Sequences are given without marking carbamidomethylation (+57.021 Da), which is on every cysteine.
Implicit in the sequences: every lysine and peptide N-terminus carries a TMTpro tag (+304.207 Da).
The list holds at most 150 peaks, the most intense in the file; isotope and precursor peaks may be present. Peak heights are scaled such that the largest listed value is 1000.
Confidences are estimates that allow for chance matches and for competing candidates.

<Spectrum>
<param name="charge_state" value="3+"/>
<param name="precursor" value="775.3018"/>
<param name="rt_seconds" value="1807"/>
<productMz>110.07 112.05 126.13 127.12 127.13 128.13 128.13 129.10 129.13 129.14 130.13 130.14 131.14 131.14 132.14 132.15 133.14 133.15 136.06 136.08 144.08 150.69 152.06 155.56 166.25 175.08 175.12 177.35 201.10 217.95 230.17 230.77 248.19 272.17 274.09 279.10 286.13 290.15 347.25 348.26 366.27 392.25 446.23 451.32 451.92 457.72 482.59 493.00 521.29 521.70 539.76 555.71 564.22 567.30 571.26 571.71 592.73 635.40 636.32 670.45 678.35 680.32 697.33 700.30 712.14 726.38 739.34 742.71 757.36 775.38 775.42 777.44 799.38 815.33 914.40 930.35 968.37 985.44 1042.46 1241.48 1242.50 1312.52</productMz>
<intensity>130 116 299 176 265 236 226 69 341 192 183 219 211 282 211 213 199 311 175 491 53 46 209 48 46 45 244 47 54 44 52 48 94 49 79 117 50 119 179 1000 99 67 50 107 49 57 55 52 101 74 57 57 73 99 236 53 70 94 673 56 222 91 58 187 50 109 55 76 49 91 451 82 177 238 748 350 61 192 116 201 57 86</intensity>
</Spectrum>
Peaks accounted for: 175.12: y1 +R, 290.15: y2 +D, 571.26: y5 +GSH, 286.13: y5^2, 700.30: y6 +E, 815.33: y7 +D, 930.35: y8 +D, 392.25: b1 +S, 521.29: b2 +E, 636.32: b3 +D, 799.38: b4 +Y, 914.40: b5 +D, 985.44: b6 +A, 1042.46: b7 +G, 564.22: y10-H3PO4^2, 592.73: y11-H3PO4^2, 1241.48: y12-H3PO4, 1312.52: y13-H3PO4, 279.10: internal DY, 110.07: imm H, 136.08: imm Y, 126.13: reporter ion, 127.12: reporter ion, 127.13: reporter ion, 128.13: reporter ion, 128.13: reporter ion, 129.13: reporter ion, 129.14: reporter ion, 130.13: reporter ion, 130.14: reporter ion, 131.14: reporter ion, 131.14: reporter ion, 132.14: reporter ion, 132.15: reporter ion, 133.14: reporter ion, 133.15: reporter ion
Assignment: SEDYDAGGS(+79.97)QDDEGSHDR, 99%
PTMs: phosphorylation on S9; Elemental formula: C82[13C]7H132N25[15N]2O44P; Theoretical neutral mass: 2322.8835 Da; Precursor error: +0.0 ppm; Intensity explained: 63%; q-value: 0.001

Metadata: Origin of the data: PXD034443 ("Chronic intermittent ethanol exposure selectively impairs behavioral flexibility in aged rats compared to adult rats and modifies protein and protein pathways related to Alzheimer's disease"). The sample was sourced from Rattus norvegicus. The sample: material: hippocampus; time: aged (70 weeks old at start); extract: phosphopeptide enrichment; tmt mix: ethanol gavage and water gavage rats; fraction: 11. The sample was digested using trypsin. Instrument = Q Exactive HF.